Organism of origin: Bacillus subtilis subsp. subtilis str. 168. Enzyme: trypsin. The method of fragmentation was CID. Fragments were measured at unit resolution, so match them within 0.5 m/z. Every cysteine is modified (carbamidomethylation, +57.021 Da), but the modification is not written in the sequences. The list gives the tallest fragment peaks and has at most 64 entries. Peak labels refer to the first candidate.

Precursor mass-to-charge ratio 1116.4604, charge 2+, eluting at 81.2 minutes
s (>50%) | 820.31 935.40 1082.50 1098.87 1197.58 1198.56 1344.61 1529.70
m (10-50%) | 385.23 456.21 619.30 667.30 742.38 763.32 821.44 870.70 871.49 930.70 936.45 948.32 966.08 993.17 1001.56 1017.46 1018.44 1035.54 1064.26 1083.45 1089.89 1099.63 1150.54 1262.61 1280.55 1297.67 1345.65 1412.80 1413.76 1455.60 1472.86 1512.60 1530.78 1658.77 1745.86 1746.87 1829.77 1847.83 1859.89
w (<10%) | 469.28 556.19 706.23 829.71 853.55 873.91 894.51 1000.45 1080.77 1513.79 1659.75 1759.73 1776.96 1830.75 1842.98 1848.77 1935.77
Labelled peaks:
| m/z | ion |
|---|---|
| 385.23 | y4 |
| 456.21 | y5 |
| 619.30 | y6 |
| 706.23 | y7 |
| 763.32 | y8 |
| 820.31 | y9 |
| 935.40 | y10 |
| 1082.50 | y11 |
| 1197.58 | y12 |
| 1344.61 | y13 |
| 1529.70 | y15 |
| 1658.77 | y16 |
| 829.71 | y16++ |
| 1745.86 | y17 |
| 1859.89 | y18 |
| 930.70 | y18++ |
| 966.08 | y19++ |
| 1001.56 | y20++ |
| 1035.54 | b10 |
| 1150.54 | b11 |
| 1297.67 | b12 |
| 1847.83 | b18 |
| 1455.60 | y14-NH3 |
| 1512.60 | y15-NH3 |
| 469.28 | b5-H2O |
| 556.19 | b6-H2O |
| 742.38 | b8-H2O |
| 1017.46 | b10-H2O |
| 1280.55 | b12-NH3 |
| 1759.73 | b17-NH3 |
| 1829.77 | b18-H2O |
| 821.44 | y9 M+1 |
| 936.45 | y10 M+1 |
| 1083.45 | y11 M+1 |
| 1198.56 | y12 M+1 |
| 1345.65 | y13 M+1 |
| 1513.79 | y15-NH3 M+1 |
| 1530.78 | y15 M+1 |
| 1659.75 | y16 M+1 |
| 1746.87 | y17 M+1 |
| 1848.77 | b18 M+1 |
Putative IDs:
#1 ETAANSEGQFDFDGGSYASAAH	0.99
Chemical formula: C94H130N26O38 | Theoretical neutral mass: 2230.9039 Da | Share of listed intensity explained: 76% | Cleavages seen: 16 of 21 | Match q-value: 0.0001 | Source protein: Sirohydrochlorin ferrochelatase (sirB, O34632) | Position in protein: 240-261 | Organism: Bacillus subtilis | Observed mass: 2230.906 Da | Order taken from the database: E1-T2, G8-Q9, S19-H22